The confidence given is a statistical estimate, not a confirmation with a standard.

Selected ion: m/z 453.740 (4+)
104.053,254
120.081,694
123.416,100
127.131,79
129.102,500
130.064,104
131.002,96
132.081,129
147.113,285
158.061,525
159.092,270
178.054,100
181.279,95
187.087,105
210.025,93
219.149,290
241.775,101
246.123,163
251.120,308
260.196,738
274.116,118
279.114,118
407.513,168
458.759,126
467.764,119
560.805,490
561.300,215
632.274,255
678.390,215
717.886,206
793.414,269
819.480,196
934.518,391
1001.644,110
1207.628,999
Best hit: MFVGGLSWDTSKKDLK
Conf.: almost certain
Chemical formula: C82H130N20O24S
Calculated monoisotopic mass: 1810.9288 Da
Neutral mass: 1810.931 Da
Order not shown by the fragments: M1-F2, G4-L6, T10-D14
Fragment assignments:
  104.053 immonium M
  120.081 immonium F
  129.102 y1-18
  147.113 y1
  159.092 immonium W
  246.123 int(SW-28)
  251.120 a2
  260.196 y2
  274.116 int(SW)
  279.114 b2
  458.759 y8-18(2+)
  467.764 y8(2+)
  560.805 y9(2+)
  717.886 y13(2+)
  819.480 y7
  934.518 y8
  1207.628 y10

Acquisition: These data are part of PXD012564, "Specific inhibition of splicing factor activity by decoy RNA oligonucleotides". The sample was sourced from Homo sapiens. Recorded for this sample: strain: HEK293; material: nuclear extract; extract: biotinylated RNA oligonucleotide pull-down. Protease for the digest: trypsin. The measurements were made on Q Exactive. Fragments with a clear isotope pattern were recalculated as singly charged ions.